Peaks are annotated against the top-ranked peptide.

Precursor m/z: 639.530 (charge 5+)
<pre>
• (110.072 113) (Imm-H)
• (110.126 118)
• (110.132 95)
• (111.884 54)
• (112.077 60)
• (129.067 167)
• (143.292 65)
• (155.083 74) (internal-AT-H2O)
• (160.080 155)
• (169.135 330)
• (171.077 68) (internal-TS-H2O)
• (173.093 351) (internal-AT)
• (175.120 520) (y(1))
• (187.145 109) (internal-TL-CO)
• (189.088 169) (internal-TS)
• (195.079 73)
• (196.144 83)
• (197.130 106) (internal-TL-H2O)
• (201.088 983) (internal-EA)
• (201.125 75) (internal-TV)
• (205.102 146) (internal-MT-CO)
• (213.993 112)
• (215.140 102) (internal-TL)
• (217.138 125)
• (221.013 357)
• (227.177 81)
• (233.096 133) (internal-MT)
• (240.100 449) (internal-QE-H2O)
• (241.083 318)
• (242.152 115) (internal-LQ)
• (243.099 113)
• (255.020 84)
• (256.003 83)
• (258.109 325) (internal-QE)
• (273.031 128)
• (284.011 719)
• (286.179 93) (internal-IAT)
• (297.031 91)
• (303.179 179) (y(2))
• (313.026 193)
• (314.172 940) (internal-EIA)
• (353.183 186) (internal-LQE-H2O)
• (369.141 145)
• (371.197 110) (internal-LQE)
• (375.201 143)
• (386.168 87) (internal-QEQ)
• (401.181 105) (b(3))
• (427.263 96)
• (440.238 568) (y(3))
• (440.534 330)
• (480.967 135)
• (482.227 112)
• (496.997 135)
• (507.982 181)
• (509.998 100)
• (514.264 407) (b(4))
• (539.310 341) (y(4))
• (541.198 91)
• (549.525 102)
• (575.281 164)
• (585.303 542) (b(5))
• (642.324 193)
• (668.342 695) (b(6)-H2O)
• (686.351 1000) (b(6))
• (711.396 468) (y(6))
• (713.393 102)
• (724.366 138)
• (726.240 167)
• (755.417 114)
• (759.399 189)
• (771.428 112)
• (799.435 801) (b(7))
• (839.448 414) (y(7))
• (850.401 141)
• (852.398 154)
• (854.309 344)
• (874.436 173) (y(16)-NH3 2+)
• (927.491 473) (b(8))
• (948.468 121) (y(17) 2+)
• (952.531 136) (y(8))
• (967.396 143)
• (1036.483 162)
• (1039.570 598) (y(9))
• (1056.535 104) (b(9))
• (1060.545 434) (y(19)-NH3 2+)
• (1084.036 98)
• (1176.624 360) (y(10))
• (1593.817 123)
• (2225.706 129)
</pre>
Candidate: DREIATLQEQLMTSEATVHSLQATVHQR picked at isotope +1 [0.80] / DREIATLQEQ[+0.9840]LMTSEATVHSLQATVHQR [0.10]
Deamidation and a 13C precursor both add about 1 Da.
Protein: Vimentin-type intermediate filament-associated coiled-coil protein (VMAC, Q2NL98)
Protein positions: 63-90
Organism: Homo sapiens
Precursor neutral mass: 3192.614 Da (M+1 peak)

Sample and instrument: Sampled organism(s): Homo sapiens. enzyme=trypsin. These are HCD spectra.